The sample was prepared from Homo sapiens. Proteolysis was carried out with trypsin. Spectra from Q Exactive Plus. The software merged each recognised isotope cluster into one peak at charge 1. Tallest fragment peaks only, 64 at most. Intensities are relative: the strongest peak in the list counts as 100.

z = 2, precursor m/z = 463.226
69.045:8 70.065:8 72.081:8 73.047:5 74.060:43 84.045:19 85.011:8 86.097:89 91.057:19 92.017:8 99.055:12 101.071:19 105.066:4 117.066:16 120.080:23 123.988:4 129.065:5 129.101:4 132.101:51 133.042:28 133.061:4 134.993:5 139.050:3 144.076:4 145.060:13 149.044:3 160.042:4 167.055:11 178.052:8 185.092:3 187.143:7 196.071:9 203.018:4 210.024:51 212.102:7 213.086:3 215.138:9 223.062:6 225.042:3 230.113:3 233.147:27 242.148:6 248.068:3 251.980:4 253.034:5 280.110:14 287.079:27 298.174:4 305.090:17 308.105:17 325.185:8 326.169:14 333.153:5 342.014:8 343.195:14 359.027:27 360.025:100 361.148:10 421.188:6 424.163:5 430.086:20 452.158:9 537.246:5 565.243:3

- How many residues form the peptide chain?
  It contains 8 residues.

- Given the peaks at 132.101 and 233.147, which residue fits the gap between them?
  That is a gap of 101.046, so it matches threonine (T) (residue mass 101.048).

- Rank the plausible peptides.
  GSC[+57.0215]FIQTL (99%)

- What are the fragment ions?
  T immonium	74.06
Q-NH3 immonium	84.05
L/I immonium	86.10
Q immonium	101.07
a(2)	117.07
F immonium	120.08
y(1)	132.10
C(cam) immonium	133.04
b(2)	145.06
y(2)-H2O	215.14
y(2)	233.15
b(3)-H2O	287.08
b(3)	305.09
y(3)-H2O	343.20
int(C[+57.0215]FI)	421.19
a(4)	424.16
b(4)	452.16
a(5)	537.25
b(5)	565.24

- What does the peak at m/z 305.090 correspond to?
  You are looking at b(3) at m/z 305.090, which corresponds to the first 3 residues (GSC), charge 1+.

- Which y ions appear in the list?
  y1 and y2.

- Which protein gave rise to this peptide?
  Caspase-14 (CASP14, P31944), residues 184 to 191.